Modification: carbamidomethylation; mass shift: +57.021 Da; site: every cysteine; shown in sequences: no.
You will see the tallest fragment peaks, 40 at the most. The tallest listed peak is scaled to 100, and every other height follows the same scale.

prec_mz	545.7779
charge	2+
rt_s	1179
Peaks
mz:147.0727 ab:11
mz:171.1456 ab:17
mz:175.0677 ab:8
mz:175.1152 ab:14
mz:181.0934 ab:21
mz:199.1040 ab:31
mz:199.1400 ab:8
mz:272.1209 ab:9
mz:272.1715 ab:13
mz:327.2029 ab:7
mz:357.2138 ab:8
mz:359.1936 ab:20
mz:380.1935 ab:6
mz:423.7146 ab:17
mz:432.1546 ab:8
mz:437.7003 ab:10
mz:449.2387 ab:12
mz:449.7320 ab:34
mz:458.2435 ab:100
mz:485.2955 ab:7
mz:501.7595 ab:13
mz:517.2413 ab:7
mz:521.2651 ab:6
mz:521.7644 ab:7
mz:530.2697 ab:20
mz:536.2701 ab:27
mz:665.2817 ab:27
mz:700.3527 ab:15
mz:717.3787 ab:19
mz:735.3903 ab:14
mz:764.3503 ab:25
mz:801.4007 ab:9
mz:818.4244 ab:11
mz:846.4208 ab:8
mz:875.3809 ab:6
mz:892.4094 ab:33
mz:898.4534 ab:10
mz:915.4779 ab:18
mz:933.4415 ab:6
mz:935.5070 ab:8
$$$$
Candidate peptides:
  VVQVSCGWR [good]
Calculated monoisotopic mass: 1089.5389 Da
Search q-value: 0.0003
Protein: Ultraviolet-B receptor UVR8 (UVR8, Q9FN03)
Order not shown by the fragments: S5-R9
Fragment matches: 327.2029 -> b(3) | 437.7003 -> y(7)-H2O²⁺ | 665.2817 -> y(5) | 764.3503 -> y(6) | 875.3809 -> y(7)-NH3 | 892.4094 -> y(7)

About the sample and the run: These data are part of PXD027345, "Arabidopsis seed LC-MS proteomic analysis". The specimen is from Arabidopsis thaliana. Experimental condition: strain: Columbia-0; material: germinating seeds; genotype: wild type; extract: total protein, chloroform/methanol precipitation, tryptic digest. Proteolysis: trypsin. Run on Q Exactive HF, fragmented with HCD.